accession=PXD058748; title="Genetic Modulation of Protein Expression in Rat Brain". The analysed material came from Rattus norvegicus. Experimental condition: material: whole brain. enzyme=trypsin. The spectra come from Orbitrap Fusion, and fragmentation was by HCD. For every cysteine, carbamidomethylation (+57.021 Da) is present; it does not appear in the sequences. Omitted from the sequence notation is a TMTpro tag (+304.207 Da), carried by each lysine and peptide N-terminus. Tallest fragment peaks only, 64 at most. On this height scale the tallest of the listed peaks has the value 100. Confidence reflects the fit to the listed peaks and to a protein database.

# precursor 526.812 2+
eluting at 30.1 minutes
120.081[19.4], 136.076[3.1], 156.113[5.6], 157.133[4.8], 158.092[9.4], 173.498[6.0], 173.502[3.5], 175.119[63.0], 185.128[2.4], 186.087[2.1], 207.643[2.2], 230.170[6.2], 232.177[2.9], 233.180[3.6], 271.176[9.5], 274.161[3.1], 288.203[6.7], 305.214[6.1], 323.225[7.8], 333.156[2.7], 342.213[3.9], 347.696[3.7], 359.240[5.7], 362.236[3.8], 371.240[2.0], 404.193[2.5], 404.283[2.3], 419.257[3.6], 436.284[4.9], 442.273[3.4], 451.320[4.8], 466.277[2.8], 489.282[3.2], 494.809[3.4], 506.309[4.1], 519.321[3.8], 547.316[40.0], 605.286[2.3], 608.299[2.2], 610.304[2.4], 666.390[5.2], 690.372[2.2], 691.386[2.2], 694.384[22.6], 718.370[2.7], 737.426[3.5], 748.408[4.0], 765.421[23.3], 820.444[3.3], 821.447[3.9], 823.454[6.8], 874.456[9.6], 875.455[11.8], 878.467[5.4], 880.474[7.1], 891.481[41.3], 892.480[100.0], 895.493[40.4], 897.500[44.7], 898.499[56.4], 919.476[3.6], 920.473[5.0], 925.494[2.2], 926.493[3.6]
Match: GGQFAIR, secure, 99%
PTMs: only the fixed ones | Elemental formula: C41[13C]7H78N12[15N]2O12 | Monoisotopic mass: 1051.6099 Da | Share of listed intensity explained: 36% | Bond coverage: 6 of 6 | Protein: Mitochondrial import receptor subunit TOM7 homolog (Tomm7, D3ZMR1) | Residues: 18-24 | Order not shown by the fragments: none
Annotated peaks: y1 (175.119), b3 (547.316), b5 (765.421), b4 (694.384), imm(F) (120.081), y2-17 (271.176), y1-17 (158.092), y2 (288.203), tag ion (305.214), y3 (359.240), a4 (666.390), y4 (506.309), y3-17 (342.213), b1 (362.236), a3 (519.321), b2 (419.257), a5 (737.426), y4-17 (489.282), int GQF (333.156), int GQFA (404.193), y6 (691.386)